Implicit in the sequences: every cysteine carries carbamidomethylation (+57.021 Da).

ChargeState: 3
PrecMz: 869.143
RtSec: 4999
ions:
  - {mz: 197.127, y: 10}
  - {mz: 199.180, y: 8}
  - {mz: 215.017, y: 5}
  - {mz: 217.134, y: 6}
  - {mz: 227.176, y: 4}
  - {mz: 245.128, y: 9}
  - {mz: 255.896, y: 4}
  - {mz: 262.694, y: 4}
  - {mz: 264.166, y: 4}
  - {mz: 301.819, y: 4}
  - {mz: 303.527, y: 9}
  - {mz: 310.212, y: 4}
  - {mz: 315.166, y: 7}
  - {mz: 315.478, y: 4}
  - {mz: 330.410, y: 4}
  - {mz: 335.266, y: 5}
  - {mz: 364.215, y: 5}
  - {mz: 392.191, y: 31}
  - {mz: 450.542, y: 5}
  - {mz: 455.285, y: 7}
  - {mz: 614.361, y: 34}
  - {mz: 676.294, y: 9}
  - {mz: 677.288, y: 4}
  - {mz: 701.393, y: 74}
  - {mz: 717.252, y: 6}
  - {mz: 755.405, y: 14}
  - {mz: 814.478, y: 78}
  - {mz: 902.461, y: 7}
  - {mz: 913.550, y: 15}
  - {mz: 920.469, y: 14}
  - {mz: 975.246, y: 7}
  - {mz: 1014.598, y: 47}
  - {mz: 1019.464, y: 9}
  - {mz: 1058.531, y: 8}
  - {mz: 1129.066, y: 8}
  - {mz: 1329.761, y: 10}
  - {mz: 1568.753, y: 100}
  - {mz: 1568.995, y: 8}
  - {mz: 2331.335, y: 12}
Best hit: LLTYDSNIPFIGSGITVLSPLTQR
Posterior probability: 90%
Lower-ranked matches: none close
Mods: none | Chemical formula: C119H193N29O36 | Monoisotopic mass: 2604.4163 Da | Bonds covered: 7 of 23 | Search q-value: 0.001 | Protein's organism: Schistosoma mansoni | Observed mass: 2604.407 Da
Annotated peaks:
614.361: y5
701.393: y6 +S
814.478: y7 +L
913.550: y8 +V
1014.598: y9 +T
227.176: b2 +LL
920.469: b8
310.212: b3-18
902.461: b8-18
199.180: a2
217.134: int PF-28
245.128: int PF
315.166: int SNI

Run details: Organism: Schistosoma mansoni. Recorded for this sample: material: esophageal fragment; time: adult, 45 days after mouse infection. The protease here was trypsin.